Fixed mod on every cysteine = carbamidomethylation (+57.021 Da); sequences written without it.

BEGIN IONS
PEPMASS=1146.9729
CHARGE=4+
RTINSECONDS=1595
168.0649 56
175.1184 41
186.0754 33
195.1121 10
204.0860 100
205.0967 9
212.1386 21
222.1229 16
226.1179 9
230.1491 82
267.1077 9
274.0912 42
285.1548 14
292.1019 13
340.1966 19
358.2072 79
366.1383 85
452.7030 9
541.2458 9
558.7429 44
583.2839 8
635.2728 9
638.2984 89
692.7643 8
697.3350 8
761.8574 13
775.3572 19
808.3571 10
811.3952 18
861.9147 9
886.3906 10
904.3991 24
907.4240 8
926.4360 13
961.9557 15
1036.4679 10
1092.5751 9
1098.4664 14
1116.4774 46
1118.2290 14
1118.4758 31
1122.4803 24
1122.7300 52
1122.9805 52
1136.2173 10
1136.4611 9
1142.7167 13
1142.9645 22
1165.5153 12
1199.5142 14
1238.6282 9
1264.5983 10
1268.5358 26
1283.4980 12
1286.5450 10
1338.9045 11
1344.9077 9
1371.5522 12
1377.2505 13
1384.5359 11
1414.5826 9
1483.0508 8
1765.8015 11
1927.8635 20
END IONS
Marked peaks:
y1	175.1184
y5	541.2458
y6	638.2984
y7	775.3572
y8	904.3991
y8^2	452.7030
y10	1116.4774
y10^2	558.7429
y12^2	692.7643
b2	230.1491
b3	358.2072
b10^2	583.2839
b12^2	697.3350
b13^2	761.8574
b14^2	811.3952
b15^2	861.9147
b16^2	926.4360
b17^2	961.9557
y8-H2O	886.3906
y10-H2O	1098.4664
y11-H3PO4	1199.5142
y12-H3PO4	1286.5450
b2-H2O	212.1386
b3-H2O	340.1966
precursor-H3PO4^4	1122.4803
precursor-NH3^4	1142.7167
int. QP	226.1179
int. EH	267.1077
precursor-H3PO4^4 iso1	1122.7300
precursor-H3PO4^4 iso2	1122.9805
precursor-NH3^4 iso1	1142.9645
Matches:
* TKQPQENTTHVEEVTEAGDS(ph)EGEQSYFVST(ph)PDEHPGGHDR (prob. 35%)
* TKQPQENTTHVEEVTEAGDSEGEQS(ph)YFVST(ph)PDEHPGGHDR (prob. 30%)
* TKQPQENTTHVEEVTEAGDSEGEQSY(ph)FVST(ph)PDEHPGGHDR (prob. 10%)
* TKQPQENTTHVEEVTEAGDS(ph)EGEQSYFVS(ph)TPDEHPGGHDR (prob. 5%)
The fragments leave the site open.

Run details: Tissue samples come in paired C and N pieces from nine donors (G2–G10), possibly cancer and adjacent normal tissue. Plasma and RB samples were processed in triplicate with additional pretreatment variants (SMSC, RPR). The peptides result from digestion with trypsin. The technique used to fragment the peptides was HCD.